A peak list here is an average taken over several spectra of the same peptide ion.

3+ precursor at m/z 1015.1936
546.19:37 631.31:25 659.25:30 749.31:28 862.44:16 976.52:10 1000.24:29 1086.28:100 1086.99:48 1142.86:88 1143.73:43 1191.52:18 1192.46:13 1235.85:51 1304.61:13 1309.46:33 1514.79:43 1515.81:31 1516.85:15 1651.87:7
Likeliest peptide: TIPDFWLTAFLSHPLLSELLTEEDQK (fairly confident)
Mods: none
Formula: C142H215N31O43
Theoretical neutral mass: 3042.5590 Da
Stretches of unproven order: T1-D4, T8-A9, F10-S12, P14-L15, S17-L19, T21-K26
Peak assignments:
1086.28  y_19^2
1142.86  y_20^2
1235.85  y_21^2
1514.79  y_13
1309.46  y_22^2
1515.81  y_13+i
1000.24  y_17^2
749.31  y_6
631.31  y_5-NH3
1191.52  y_10
862.44  y_7
1304.61  y_11
1192.46  y_10+i
1651.87  y_14

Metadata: The sample was sourced from Zea mays. Fragmentation | HCD. Fragment tolerance: 0.5 m/z.